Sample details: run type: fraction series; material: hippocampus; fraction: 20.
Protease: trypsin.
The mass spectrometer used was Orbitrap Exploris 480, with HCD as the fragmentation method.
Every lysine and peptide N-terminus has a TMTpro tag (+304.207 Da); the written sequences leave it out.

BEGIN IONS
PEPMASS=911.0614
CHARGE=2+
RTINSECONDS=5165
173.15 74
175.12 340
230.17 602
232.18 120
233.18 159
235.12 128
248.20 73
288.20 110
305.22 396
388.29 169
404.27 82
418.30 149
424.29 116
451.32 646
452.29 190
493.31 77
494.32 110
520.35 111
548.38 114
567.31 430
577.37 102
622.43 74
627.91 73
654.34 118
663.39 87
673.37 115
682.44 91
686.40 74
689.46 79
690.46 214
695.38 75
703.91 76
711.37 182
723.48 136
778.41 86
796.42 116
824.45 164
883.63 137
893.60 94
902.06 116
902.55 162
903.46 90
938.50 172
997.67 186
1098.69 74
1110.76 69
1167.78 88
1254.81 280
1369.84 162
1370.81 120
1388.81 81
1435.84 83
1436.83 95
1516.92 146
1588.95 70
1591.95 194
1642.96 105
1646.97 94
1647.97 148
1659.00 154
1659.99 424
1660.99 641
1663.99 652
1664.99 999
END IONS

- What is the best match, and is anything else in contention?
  {"FDSGLNKK": 0.99}

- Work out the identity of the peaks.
  451.32 [y1]; 883.63 [y2]; 997.67 [y3]; 1110.76 [y4]; 1167.78 [y5]; 1254.81 [y6]; 627.91 [y6^2]; 1369.84 [y7]; 452.29 [b1]; 567.31 [b2]; 654.34 [b3]; 711.37 [b4]; 824.45 [b5]; 938.50 [b6]; 1370.81 [b7]; 424.29 [a1]; 902.06 [prec-H2O^2]; 902.55 [prec-NH3^2]; 305.22 [intact tag]

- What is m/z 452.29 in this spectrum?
  At m/z 452.29: b1, corresponding to the first residue (F), charge 1+.

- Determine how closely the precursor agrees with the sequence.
  The computed m/z is 911.0562; the error is therefore +5.8 ppm.

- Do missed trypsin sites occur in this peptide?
  1, after K7.

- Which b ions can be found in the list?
  b1, b2, b3, b4, b5, b6 and b7.